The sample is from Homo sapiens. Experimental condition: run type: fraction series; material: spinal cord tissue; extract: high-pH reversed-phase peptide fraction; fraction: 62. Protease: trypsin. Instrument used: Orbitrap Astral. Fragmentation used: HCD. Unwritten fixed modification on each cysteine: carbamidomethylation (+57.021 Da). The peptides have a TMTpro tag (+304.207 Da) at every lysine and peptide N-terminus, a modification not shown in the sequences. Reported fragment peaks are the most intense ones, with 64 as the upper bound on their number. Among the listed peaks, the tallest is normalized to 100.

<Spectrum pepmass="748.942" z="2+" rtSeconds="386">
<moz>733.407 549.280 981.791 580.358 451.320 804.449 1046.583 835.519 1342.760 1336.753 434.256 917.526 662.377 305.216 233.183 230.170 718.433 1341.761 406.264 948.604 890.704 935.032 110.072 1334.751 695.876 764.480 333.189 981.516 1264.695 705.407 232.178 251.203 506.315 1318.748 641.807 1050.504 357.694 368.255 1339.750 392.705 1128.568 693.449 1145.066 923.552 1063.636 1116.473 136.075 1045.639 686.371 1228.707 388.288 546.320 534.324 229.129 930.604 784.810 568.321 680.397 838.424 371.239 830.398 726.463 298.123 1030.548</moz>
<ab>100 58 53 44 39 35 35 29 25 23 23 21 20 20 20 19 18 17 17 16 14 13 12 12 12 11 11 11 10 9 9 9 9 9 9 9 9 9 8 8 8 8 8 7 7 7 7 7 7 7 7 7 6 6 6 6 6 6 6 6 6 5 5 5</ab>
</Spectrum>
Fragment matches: 451.320: y1; 580.358: y2; 693.449: y3; 764.480: y4; 835.519: y5; 948.604: y6; 1063.636: y7; 434.256: b1; 549.280: b2; 662.377: b3; 733.407: b4; 804.449: b5; 917.526: b6; 1046.583: b7; 930.604: y6-H2O; 1045.639: y7-H2O; 406.264: a1; 705.407: a4; 305.216: tag ion
Match: EDLAALEK
Estimated probability: 99%
Mods: only the fixed ones
Cleavages seen: 7 of 7
Neutral mass: 1495.869 Da